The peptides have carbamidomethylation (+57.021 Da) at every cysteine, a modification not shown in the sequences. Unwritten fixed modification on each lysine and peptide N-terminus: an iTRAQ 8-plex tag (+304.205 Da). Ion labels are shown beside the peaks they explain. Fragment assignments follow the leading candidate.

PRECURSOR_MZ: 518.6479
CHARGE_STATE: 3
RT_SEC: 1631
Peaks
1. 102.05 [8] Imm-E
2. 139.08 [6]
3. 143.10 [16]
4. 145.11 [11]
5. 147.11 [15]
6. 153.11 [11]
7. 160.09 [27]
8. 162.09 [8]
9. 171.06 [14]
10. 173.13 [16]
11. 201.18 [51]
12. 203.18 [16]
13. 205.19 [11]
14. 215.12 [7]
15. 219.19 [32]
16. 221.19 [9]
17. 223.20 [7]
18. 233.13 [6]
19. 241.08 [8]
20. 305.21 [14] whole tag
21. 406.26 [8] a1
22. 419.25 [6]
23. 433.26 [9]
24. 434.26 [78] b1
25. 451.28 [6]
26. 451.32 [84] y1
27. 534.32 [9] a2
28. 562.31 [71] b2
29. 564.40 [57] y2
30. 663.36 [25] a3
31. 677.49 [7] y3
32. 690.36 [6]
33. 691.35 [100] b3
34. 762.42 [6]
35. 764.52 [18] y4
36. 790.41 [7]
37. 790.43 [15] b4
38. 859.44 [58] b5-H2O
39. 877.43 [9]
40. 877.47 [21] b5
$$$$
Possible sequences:
* EQEVSILK (confidence 99%)
Chemical formula: C55[13C]14H120N16[15N]2O21; Calculated monoisotopic mass: 1552.9286 Da; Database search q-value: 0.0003; Taxon: Mus musculus; Observed mass: 1552.922 Da

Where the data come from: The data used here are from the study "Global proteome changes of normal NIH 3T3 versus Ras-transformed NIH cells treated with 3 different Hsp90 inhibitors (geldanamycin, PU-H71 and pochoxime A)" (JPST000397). The specimen is from Mus musculus. The protein sample was treated with trypsin for digestion. MS instrument: TripleTOF 5600.